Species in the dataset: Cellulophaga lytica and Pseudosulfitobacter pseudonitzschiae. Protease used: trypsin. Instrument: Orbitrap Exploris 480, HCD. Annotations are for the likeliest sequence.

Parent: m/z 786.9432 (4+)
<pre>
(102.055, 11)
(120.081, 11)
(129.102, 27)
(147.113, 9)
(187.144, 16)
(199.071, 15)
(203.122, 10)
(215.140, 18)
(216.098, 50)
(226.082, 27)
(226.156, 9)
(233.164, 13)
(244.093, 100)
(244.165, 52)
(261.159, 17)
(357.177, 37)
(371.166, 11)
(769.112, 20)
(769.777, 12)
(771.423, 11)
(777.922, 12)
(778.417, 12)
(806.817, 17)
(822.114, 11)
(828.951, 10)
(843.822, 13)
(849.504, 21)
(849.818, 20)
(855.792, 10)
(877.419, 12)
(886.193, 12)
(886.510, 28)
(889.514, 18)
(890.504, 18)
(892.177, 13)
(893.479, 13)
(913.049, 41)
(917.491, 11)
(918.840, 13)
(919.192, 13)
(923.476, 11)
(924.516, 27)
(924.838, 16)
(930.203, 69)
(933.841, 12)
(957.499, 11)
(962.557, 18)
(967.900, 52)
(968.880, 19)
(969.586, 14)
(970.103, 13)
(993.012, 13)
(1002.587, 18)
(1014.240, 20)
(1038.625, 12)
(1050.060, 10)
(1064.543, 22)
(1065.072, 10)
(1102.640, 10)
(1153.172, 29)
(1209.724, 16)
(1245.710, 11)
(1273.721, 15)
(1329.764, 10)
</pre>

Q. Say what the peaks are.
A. 102.055 -> imm. E, 120.081 -> imm. F, 129.102 -> y1-18, 147.113 -> y1, 187.144 -> int IT-28, 215.140 -> int IT, 216.098 -> a2, 226.082 -> b2-18, 226.156 -> y2-18, 244.093 -> b2, 244.165 -> y2, 357.177 -> b3, 371.166 -> int NQQ, 769.112 -> y21^3, 806.817 -> y22^3, 849.504 -> y23^3, 889.514 -> y8, 892.177 -> y24^3, 913.049 -> y17^2, 923.476 -> b8-18, 930.203 -> y25^3, 967.900 -> y26^3, 969.586 -> y18^2, 1002.587 -> y9, 1102.640 -> y20^2, 1153.172 -> y21^2, 1209.724 -> y22^2, 1245.710 -> y11, 1273.721 -> y23^2

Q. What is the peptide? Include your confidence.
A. NEINQQITEHIGPIAKLDKIQFVTGLPK - very strong, 99%

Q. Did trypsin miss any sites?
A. The number of missed sites is 2: after K16 and K19.

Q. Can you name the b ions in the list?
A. b2 and b3.

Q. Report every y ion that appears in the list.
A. y1, y2, y8, y9, y11, y17, y18, y20, y21, y22, y23, y24, y25 and y26.

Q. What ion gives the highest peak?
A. m/z 244.093 is assigned as b2, that is, the first 2 residues (NE), charge 1+.